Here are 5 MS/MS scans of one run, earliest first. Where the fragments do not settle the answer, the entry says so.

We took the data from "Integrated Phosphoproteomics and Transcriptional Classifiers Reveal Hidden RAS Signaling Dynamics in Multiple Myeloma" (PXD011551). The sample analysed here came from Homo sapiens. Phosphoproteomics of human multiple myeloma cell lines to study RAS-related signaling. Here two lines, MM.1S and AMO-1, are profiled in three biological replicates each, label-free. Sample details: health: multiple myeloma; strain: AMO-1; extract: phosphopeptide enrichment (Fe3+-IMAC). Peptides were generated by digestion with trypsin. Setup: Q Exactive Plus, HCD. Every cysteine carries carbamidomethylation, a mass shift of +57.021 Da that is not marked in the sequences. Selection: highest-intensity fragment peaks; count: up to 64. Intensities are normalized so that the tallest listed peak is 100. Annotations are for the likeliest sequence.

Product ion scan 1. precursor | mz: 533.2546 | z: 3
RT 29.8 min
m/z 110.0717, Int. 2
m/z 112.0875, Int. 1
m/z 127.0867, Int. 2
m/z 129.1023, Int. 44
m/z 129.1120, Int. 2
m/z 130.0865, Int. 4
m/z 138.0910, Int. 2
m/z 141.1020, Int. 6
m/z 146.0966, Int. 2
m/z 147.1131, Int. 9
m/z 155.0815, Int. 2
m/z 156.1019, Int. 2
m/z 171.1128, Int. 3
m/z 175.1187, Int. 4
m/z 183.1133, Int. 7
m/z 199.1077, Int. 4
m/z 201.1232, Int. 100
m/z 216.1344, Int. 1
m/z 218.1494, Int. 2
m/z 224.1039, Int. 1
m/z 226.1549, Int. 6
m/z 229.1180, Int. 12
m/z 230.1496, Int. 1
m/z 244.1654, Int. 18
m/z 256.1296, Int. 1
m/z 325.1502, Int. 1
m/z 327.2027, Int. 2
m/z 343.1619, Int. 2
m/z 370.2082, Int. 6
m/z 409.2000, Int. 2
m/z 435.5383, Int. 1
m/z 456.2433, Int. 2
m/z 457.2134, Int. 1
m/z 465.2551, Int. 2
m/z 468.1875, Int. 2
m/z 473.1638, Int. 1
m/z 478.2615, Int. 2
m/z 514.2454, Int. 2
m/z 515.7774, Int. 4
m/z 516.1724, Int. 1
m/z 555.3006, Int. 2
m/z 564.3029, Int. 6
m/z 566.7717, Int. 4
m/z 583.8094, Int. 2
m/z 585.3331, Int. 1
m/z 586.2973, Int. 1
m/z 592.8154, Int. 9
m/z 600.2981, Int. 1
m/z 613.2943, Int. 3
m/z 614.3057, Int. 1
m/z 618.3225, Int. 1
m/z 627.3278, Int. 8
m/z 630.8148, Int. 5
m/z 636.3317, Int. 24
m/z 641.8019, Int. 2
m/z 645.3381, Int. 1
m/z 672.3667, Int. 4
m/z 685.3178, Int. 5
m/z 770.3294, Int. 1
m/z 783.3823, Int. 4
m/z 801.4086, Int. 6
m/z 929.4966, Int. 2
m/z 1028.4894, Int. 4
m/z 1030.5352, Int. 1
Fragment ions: 147.1131 y1, 244.1654 y2, 468.1875 y4, 770.3294 y7, 514.2454 y9^2+, 613.2943 y11^2+, 641.8019 y12^2+, 685.3178 y13^2+, 457.2134 y13^3+, 229.1180 b2, 129.1023 y1-H2O, 130.0865 y1-NH3, 226.1549 y2-H2O, 370.2082 y4-H3PO4, 585.3331 y6-H3PO4, 672.3667 y7-H3PO4, 801.4086 y8-H3PO4, 929.4966 y9-H3PO4, 465.2551 y9-H3PO4^2+, 1030.5352 y10-H3PO4, 515.7774 y10-H3PO4^2+, 564.3029 y11-H3PO4^2+, 592.8154 y12-H3PO4^2+, 636.3317 y13-H3PO4^2+, 201.1232 a2, 127.0867 int GP-CO, 155.0815 int GP, 171.1128 int PT-CO, 199.1077 int PT, 216.1344 int SK, 230.1496 int TK, 256.1296 int GPT, 327.2027 int PTK, 343.1619 int SGPT, 456.2433 int PTKE
Potential peptides:
1. DLSGPTKESSKGS[Phospho]PK [near certain, 98%]
PTMs: phosphorylation on S13
Matched intensity: 80%
Bonds covered: 8 of 14
Species: Homo sapiens

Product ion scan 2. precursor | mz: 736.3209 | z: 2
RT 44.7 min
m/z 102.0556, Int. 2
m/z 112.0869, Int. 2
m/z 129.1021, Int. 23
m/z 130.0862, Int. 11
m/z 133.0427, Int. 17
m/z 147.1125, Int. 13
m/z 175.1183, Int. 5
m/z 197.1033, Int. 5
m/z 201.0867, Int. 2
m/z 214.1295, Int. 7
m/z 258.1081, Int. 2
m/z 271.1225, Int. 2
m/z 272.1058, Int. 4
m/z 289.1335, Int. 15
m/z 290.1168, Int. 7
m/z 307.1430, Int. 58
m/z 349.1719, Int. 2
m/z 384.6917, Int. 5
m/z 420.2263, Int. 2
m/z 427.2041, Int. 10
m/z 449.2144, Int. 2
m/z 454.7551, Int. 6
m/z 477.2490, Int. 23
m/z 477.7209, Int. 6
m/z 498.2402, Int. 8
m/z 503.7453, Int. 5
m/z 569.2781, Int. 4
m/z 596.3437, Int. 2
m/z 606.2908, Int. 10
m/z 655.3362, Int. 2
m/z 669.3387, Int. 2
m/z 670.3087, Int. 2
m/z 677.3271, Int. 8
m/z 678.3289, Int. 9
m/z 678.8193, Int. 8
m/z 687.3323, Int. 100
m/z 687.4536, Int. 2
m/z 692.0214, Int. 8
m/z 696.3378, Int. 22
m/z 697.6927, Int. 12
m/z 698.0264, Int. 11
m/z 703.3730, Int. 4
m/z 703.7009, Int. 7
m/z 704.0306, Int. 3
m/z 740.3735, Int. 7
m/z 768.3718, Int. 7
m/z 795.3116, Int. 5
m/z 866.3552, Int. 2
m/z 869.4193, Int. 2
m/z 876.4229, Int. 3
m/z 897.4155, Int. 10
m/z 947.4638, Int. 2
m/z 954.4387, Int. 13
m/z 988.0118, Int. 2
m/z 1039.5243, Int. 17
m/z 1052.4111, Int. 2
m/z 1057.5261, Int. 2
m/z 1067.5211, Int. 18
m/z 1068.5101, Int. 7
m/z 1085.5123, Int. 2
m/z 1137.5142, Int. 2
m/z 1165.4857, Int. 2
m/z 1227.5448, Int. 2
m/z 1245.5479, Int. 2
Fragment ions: 147.1125 y1, 307.1430 y2, 420.2263 y3, 477.2490 y4, 606.2908 y5, 677.3271 y6, 876.4229 y8, 947.4638 y9, 214.1295 b2, 795.3116 b8, 866.3552 b9, 1052.4111 b11, 129.1021 y1-H2O, 130.0862 y1-NH3, 289.1335 y2-H2O, 290.1168 y2-NH3, 197.1033 b2-NH3, 427.2041 b5-H3PO4, 498.2402 b6-H3PO4, 569.2781 b7-H3PO4, 349.1719 b8-H3PO4^2+, 768.3718 b9-H3PO4, 384.6917 b9-H3PO4^2+, 897.4155 b10-H3PO4, 449.2144 b10-H3PO4^2+, 954.4387 b11-H3PO4, 477.7209 b11-H3PO4^2+, 1067.5211 b12-H3PO4, 1227.5448 b13-H3PO4, 687.3323 prec-H3PO4^2+, 201.0867 int AE, 258.1081 int AEG, 102.0556 imm E, 112.0869 imm R-NH3, 133.0427 imm C(cam)
Potential peptides:
1. GRSGS[Phospho]AAQAEGLCK [likely, 70%]
2. GRS[Phospho]GSAAQAEGLCK [long shot, 30%]
Species: Homo sapiens

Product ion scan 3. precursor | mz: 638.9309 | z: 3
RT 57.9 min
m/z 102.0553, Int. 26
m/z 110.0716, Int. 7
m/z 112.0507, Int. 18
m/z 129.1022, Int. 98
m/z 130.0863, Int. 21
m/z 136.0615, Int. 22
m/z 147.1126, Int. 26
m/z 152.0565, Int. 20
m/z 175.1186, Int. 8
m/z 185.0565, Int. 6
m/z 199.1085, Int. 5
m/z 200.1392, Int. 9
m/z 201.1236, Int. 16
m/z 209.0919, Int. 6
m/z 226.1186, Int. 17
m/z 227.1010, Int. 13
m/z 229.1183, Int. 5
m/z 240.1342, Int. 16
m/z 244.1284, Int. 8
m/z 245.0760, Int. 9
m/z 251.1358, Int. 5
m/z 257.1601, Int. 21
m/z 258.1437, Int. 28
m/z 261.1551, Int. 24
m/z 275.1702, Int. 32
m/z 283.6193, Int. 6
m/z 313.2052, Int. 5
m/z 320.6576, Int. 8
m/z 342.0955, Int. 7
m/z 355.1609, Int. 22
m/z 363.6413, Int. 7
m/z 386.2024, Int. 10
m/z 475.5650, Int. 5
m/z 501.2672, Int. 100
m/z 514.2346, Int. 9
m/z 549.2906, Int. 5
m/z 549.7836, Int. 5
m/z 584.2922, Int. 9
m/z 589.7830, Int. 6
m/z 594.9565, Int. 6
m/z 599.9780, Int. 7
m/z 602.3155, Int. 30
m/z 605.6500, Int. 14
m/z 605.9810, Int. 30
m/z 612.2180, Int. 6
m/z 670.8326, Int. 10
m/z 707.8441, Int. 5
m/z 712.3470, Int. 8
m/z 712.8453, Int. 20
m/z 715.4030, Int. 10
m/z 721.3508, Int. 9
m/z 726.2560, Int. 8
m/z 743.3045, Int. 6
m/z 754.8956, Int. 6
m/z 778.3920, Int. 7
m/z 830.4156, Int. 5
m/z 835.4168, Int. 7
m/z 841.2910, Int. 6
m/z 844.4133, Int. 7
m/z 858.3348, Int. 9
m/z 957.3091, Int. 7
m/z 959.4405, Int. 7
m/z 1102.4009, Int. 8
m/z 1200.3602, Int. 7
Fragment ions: 147.1126 y1, 275.1702 y2, 501.2672 y4, 251.1358 y4^2+, 602.3155 y5, 715.4030 y6, 830.4156 y7, 612.2180 b5, 726.2560 b6, 841.2910 b7, 1200.3602 b10, 129.1022 y1-H2O, 130.0863 y1-NH3, 257.1601 y2-H2O, 258.1437 y2-NH3, 386.2024 y3-H2O, 584.2922 y5-H2O, 514.2346 b5-H3PO4, 743.3045 b7-H3PO4, 858.3348 b8-H3PO4, 1102.4009 b10-H3PO4, 355.1609 int PEQ, 102.0553 imm E
Potential peptides:
1. SRS[Phospho]SNNDDEDLTPEQK [toss-up, 45%]
2. SRSS[Phospho]NNDDEDLTPEQK [long shot, 35%]
3. S[Phospho]RSSNNDDEDLTPEQK [long shot, 20%]

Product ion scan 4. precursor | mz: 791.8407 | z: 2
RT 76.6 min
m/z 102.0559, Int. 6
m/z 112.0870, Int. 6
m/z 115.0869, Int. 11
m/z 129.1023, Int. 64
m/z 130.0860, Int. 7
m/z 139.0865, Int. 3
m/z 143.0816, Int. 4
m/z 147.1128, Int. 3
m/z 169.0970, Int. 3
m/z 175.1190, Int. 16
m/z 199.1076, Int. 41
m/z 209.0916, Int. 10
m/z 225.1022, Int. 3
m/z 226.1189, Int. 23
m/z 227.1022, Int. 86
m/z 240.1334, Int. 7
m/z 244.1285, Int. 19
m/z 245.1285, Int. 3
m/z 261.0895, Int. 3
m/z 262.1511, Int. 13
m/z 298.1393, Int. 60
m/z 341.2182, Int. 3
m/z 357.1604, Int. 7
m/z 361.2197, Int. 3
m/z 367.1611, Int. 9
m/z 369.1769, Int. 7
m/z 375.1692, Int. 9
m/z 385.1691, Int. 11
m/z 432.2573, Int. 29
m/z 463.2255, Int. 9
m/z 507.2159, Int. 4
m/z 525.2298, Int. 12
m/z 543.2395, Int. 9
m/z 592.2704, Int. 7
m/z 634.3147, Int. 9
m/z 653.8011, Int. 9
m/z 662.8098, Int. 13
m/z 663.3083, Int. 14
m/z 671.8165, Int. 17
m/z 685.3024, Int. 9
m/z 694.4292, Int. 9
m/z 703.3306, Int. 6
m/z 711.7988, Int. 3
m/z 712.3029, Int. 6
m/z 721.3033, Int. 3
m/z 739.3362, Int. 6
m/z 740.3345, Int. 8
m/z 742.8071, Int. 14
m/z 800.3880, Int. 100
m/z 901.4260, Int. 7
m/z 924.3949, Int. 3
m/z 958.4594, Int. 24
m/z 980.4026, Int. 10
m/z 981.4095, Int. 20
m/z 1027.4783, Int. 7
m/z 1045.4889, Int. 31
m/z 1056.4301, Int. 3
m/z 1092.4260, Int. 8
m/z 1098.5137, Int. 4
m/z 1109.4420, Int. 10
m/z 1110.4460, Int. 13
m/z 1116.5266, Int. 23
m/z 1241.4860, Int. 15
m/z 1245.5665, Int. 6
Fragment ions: 175.1190 y1, 262.1511 y2, 361.2197 y3, 432.2573 y4, 634.3147 y6, 1056.4301 y10, 143.0816 b2, 240.1334 b3, 369.1769 b4, 703.3306 y7-H3PO4, 800.3880 y8-H3PO4, 981.4095 y9-H2O, 958.4594 y10-H3PO4, 1045.4889 y11-H3PO4, 1116.5266 y12-H3PO4, 1245.5665 y13-H3PO4, 671.8165 y14-H3PO4^2+, 711.7988 y14-H2O^2+, 115.0869 a2, 298.1393 int APE, 385.1691 int PEAS, 543.2395 int PEASGT, 102.0559 imm E, 112.0870 imm R-NH3
Potential peptides:
1. AAPEASGTPS[Phospho]SDAVSR [very likely, 90%]
PTMs: phosphorylation on S10
Matched intensity: 46%
Bonds covered: 9 of 15
Species: Homo sapiens

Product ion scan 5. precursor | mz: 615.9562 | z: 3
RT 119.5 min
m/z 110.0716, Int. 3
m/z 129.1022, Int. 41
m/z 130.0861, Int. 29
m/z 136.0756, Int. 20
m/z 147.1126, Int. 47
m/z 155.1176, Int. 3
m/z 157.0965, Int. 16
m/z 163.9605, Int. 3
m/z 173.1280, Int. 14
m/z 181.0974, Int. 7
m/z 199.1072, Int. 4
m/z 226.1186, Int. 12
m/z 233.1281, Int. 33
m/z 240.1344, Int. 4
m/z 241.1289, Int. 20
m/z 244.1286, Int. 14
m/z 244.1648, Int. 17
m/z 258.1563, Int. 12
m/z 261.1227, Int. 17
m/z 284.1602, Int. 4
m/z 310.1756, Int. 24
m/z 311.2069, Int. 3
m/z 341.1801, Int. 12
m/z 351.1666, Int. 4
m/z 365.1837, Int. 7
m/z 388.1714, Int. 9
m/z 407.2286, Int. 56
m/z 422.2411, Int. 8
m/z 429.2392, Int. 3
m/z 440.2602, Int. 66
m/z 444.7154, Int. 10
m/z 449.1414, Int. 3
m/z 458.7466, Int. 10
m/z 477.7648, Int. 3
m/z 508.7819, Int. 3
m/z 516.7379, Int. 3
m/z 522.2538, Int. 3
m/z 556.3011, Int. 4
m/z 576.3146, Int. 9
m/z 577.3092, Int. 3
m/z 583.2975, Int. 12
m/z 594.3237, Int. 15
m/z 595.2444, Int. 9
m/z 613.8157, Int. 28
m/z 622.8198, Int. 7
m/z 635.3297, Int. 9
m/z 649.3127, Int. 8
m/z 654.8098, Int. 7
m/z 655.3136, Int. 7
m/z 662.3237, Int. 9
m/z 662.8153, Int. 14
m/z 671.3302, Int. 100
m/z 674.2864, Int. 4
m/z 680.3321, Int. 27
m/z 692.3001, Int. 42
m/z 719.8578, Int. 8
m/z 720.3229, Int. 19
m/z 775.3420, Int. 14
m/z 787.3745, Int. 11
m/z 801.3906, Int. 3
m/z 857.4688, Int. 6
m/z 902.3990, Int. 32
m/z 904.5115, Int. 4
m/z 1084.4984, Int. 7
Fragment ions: 147.1126 y1, 310.1756 y2, 407.2286 y3, 522.2538 y4, 654.8098 y11^2+, 258.1563 b2, 662.8153 b11^2+, 720.3229 b12^2+, 129.1022 y1-H2O, 130.0861 y1-NH3, 241.1289 b2-NH3, 440.2602 b4-H3PO4, 556.3011 b10-H3PO4^2+, 613.8157 b11-H3PO4^2+, 671.3302 b12-H3PO4^2+, 719.8578 b13-H3PO4^2+, 801.3906 b14-H3PO4^2+, 583.2975 prec-H3PO4^3+, 233.1281 int PY-CO, 261.1227 int PY, 136.0756 imm Y, 655.3136 y11^2+ iso1
Potential peptides:
1. TRLS[Phospho]PPRASYDDPYK [near certain, 99%]
PTMs: phosphorylation on S4
Matched intensity: 59%
Bonds covered: 6 of 14
Species: Homo sapiens